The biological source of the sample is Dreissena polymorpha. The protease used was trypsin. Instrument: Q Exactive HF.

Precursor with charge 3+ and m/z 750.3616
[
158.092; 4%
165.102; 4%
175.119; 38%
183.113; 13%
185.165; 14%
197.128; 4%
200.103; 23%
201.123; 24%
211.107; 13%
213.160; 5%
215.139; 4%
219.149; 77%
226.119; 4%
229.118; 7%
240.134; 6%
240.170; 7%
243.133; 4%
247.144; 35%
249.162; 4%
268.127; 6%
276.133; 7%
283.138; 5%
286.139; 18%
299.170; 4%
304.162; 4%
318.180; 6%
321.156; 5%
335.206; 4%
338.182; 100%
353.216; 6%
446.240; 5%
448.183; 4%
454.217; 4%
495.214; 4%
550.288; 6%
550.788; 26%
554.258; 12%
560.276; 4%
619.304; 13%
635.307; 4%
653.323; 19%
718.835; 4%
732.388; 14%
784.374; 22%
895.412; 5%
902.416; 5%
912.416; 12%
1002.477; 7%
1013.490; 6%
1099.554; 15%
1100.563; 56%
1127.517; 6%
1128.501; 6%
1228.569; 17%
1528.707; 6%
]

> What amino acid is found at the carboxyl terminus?
The residue is arginine (R).

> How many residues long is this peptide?
19 amino acid residues.

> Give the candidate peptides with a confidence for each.
FVAQFQGDKTNTQMVTDYR (near certain)

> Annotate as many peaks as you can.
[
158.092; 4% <y1-NH3>
165.102; 4% <?>
175.119; 38% <y1>
183.113; 13% <int. VT-H2O>
185.165; 14% <?>
197.128; 4% <?>
200.103; 23% <int. AQ>
201.123; 24% <int. VT>
211.107; 13% <?>
213.160; 5% <?>
215.139; 4% <?>
219.149; 77% <a2>
226.119; 4% <?>
229.118; 7% <?>
240.134; 6% <?>
240.170; 7% <?>
243.133; 4% <?>
247.144; 35% <b2>
249.162; 4% <?>
268.127; 6% <?>
276.133; 7% <int. QF>
283.138; 5% <?>
286.139; 18% <?>
299.170; 4% <int. VAQ>
304.162; 4% <?>
318.180; 6% <b3>
321.156; 5% <y2-NH3>
335.206; 4% <?>
338.182; 100% <y2>
353.216; 6% <?>
446.240; 5% <b4>
448.183; 4% <int. FQGD>
454.217; 4% <?>
495.214; 4% <?>
550.288; 6% <?>
550.788; 26% <?>
554.258; 12% <y4>
560.276; 4% <?>
619.304; 13% <?>
635.307; 4% <y5-H2O>
653.323; 19% <y5>
718.835; 4% <?>
732.388; 14% <?>
784.374; 22% <y6>
895.412; 5% <y7-NH3>
902.416; 5% <y15^2>
912.416; 12% <y7>
1002.477; 7% <?>
1013.490; 6% <?>
1099.554; 15% <?>
1100.563; 56% <?>
1127.517; 6% <y9>
1128.501; 6% <?>
1228.569; 17% <y10>
1528.707; 6% <y13>
]